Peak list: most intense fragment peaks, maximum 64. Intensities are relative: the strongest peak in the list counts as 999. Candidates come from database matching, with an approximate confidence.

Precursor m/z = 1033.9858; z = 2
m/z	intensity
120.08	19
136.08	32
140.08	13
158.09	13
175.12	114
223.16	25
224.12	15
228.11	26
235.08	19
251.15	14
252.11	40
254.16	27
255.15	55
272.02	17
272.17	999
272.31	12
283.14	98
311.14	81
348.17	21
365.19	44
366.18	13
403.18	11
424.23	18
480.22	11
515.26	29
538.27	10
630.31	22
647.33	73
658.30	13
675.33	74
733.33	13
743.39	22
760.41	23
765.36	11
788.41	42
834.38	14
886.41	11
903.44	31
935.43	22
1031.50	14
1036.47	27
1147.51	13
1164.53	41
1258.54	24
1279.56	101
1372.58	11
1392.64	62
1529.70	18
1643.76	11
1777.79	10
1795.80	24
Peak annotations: F immonium = 120.08, Y immonium = 136.08, y1-NH3 = 158.09, y1 = 175.12, int HI-CO = 223.16, int NH-CO = 224.12, int HI = 251.15, int NH = 252.11, y2-H2O = 254.16, y2-NH3 = 255.15, y2 = 272.17, a2 = 283.14, b2 = 311.14, int LNH = 365.19, int HID = 366.18, b3 = 424.23, int NHID = 480.22, y4 = 515.26, b4 = 538.27, a5 = 647.33, b5-NH3 = 658.30, b5 = 675.33, y5 = 733.33, a6 = 760.41, y12(2+) = 765.36, b6 = 788.41, y6 = 834.38, b7-NH3 = 886.41, b7 = 903.44, y7 = 935.43, b8 = 1031.50, y8 = 1036.47, y9-NH3 = 1147.51, y9 = 1164.53, y10 = 1279.56, y11 = 1392.64, y12 = 1529.70, y13 = 1643.76, b14-H2O = 1777.79, b14 = 1795.80
Match: YFLNHIDQTTTW[Dioxidation]QDPR - 0.90
Mass error: +3.7 ppm | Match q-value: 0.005 | Protein's organism: Homo sapiens | Residues whose order the peaks leave open: Y1-F2, Q13-D14

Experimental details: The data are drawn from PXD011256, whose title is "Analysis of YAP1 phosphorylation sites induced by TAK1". The sample was taken from Homo sapiens. Experimental condition: strain: HEK293T; material: cells; genotype: Flag-YAP with HA-TAK1 overexpression; extract: anti-Flag immunoprecipitate (YAP). Protease for the digest: trypsin. Tandem mass spectra were obtained on LTQ Orbitrap Elite by means of HCD fragmentation.